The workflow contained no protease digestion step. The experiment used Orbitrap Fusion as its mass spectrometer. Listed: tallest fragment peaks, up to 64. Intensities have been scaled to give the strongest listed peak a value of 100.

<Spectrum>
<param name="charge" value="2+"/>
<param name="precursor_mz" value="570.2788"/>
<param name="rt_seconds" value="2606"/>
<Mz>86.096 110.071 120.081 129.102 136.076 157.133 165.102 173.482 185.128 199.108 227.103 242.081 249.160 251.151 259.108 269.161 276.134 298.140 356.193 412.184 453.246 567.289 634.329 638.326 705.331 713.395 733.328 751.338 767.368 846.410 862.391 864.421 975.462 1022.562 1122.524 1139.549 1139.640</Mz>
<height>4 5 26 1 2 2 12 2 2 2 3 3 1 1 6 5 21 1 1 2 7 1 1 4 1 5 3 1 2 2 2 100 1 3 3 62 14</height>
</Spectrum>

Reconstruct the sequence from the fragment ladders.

The precursor ion at m/z 570.2788 carries charge 2+, so its neutral mass is 1138.543 Da.

Here is the y series, read from the C-terminus and starting from water plus a proton (19.018):
y2 269.161: +250.143 = possibly H + L/I
y3 356.193: +87.032 = S
y4 453.246: +97.053 = P
y5 567.289: +114.043 = N
y6 638.326: +71.037 = A
y7 767.368: +129.042 = E
y8 864.421: +97.053 = P
Last y -> MH+ (whole peptide): 275.13 = possibly F + Q, or K + M(+15.99)

Together the steps give [gap 275.13]PEANPS[gap 250.143], with each open stretch written as its mass.

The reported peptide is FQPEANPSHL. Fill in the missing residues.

275.13 = FQ (calculated 275.127)
250.143 = HL (calculated 250.143)
Whole peptide: calculated 1138.541 Da, measured 1138.543.

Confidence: almost certain
Peak annotations: imm(L/I) (86.096), imm(H) (110.071), imm(F) (120.081), internal-PE-28 (199.108), internal-PE (227.103), y2-18 (251.151), b2-17 (259.108), y2 (269.161), b2 (276.134), internal-PEA (298.140), y3 (356.193), internal-PEAN (412.184), y4 (453.246), y5 (567.289), y6 (638.326), y7 (767.368), y8-18 (846.410), y8 (864.421), y9-17 (975.462), precursor (1139.549)